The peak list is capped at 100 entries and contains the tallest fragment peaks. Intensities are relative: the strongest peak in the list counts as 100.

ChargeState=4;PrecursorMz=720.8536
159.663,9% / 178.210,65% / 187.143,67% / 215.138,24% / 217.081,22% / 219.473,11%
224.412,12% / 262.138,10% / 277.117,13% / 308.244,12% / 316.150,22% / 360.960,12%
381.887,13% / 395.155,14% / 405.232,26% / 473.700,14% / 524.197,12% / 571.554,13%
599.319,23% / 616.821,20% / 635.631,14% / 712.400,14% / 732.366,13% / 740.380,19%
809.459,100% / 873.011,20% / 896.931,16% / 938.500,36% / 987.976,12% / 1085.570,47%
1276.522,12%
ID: TISEVLDMSIEEATEFFEPISSIHR (0.90)
Molecular formula: C127H198N30O44S; Theoretical neutral mass: 2879.3899 Da; Precursor error: -1.6 ppm; Intensity explained: 62%; Bond coverage: 7 of 24; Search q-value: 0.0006; From protein: UvrABC system protein A (uvrA, A0QYW4); Taxon: Mycolicibacterium smegmatis
Identified fragments: 187.143 (a2), 215.138 (b2), 217.081 (internal SE), 277.117 (internal EF), 316.150 (internal SEV), 405.232 (y7^2+), 599.319 (y5), 616.821 (y10^2+), 712.400 (y6), 740.380 (b7-H2O), 809.459 (y7), 938.500 (y8), 987.976 (y17-NH3^2+), 1085.570 (y9)

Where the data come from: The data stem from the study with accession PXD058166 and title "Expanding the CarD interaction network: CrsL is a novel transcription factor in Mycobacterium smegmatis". The sample originates from Mycolicibacterium smegmatis. The sample: material: cells; genotype: CarD-FLAG; treatment: anhydrotetracycline induction; dose: 1 ng/mL anhydrotetracycline; time: exponential phase (6 h); medium: Middlebrook 7H9 with 0.2% glycerol and 0.05% Tween 80; extract: anti-FLAG immunoprecipitation eluate. The enzyme used for digestion was trypsin. Instrument: Orbitrap Fusion Lumos, HCD.